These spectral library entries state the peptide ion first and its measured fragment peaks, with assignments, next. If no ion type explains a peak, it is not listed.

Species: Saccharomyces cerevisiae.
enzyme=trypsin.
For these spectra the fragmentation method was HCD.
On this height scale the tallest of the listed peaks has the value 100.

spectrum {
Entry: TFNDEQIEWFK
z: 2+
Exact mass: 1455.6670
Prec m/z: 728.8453
Peak m/z            Relative intensity  Ion
-----------------------------------------------------------
101.071             15.7                Q immonium
102.056             9.1                 E immonium
120.081             55.7                F immonium
129.103             13.3                y1-H2O
130.087             10.2                y1-NH3
147.114             17.2                y1
159.092             5.6                 W immonium
221.130             100.0               a2
230.079             6.1                 internal-ND
245.077             7.3                 internal-DE
249.124             17.2                b2
294.183             11.9                y2
371.196             8.5                 internal-EQI
480.262             16.2                y3
609.305             15.1                y4
722.390             11.0                y5
850.443             5.4                 y6
1094.514            8.5                 y8
1191.530            5.4                 y9-NH3
1208.561            20.5                y9
}
Probability: 0.99

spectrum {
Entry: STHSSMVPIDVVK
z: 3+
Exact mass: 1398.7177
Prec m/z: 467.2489
Peak m/z            Relative intensity  Ion
-----------------------------------------------------------
104.053             38.9                M immonium
110.071             54.1                H immonium
129.103             90.9                y1-H2O
130.087             42.1                y1-NH3
147.114             58.9                y1
173.129             97.0                y3 2+
246.183             17.4                y2
326.174             45.1                internal-PID
335.712             22.2                y6 2+
345.250             20.1                y3
425.241             43.3                internal-VPID
460.276             30.7                y4
482.200             46.4                b5-H2O
500.209             26.3                b5
613.240             45.6                b6-H2O
631.254             17.0                b6
670.417             100.0               y6
}
Probability: 0.99